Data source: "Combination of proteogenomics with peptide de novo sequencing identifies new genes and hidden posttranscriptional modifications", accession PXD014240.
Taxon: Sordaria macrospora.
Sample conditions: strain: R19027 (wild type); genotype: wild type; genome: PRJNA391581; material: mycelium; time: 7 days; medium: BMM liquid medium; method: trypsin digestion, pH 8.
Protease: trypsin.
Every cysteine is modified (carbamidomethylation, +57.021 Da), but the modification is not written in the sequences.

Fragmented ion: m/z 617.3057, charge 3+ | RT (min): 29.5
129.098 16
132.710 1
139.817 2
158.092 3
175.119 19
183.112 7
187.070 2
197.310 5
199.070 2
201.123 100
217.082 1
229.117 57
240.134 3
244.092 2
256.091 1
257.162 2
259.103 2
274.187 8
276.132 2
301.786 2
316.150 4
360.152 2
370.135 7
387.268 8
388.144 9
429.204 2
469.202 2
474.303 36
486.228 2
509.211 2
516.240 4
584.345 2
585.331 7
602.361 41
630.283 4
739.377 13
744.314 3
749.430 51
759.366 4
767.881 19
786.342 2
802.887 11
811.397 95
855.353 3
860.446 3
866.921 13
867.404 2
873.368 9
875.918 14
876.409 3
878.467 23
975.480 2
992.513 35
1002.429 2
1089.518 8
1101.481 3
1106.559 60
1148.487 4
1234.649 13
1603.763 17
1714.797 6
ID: VESGGGEKNNEFQSLVR - high
Formula: C77H124N24O29
Calculated monoisotopic mass: 1848.8966 Da
Explained intensity: 84%
Cleavages seen: 14 of 16
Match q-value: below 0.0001
Order taken from the database: G5-E7
Fragment matches:
129.098 16 unknown
132.710 1 unknown
139.817 2 unknown
158.092 3 y1-NH3
175.119 19 y1
183.112 7 unknown
187.070 2 internal-GE
197.310 5 unknown
199.070 2 internal-ES-H2O
201.123 100 a2
217.082 1 internal-ES
229.117 57 b2
240.134 3 unknown
244.092 2 internal-NE
256.091 1 unknown
257.162 2 y2-NH3
259.103 2 internal-SGGG
274.187 8 y2
276.132 2 internal-FQ
301.786 2 unknown
316.150 4 b3
360.152 2 unknown
370.135 7 unknown
387.268 8 y3
388.144 9 unknown
429.204 2 unknown
469.202 2 b6-H2O
474.303 36 y4
486.228 2 internal-EKNN
509.211 2 unknown
516.240 4 unknown
584.345 2 y5-H2O
585.331 7 y5-NH3
602.361 41 y5
630.283 4 unknown
739.377 13 y13(2+)
744.314 3 unknown
749.430 51 y6
759.366 4 y14-NH3(2+)
767.881 19 y14(2+)
786.342 2 unknown
802.887 11 y15-NH3(2+)
811.397 95 y15(2+)
855.353 3 unknown
860.446 3 unknown
866.921 13 y16-H2O(2+)
867.404 2 y16-NH3(2+)
873.368 9 unknown
875.918 14 y16(2+)
876.409 3 unknown
878.467 23 y7
975.480 2 y8-NH3
992.513 35 y8
1002.429 2 unknown
1089.518 8 unknown
1101.481 3 b11
1106.559 60 y9
1148.487 4 unknown
1234.649 13 y10
1603.763 17 unknown
1714.797 6 unknown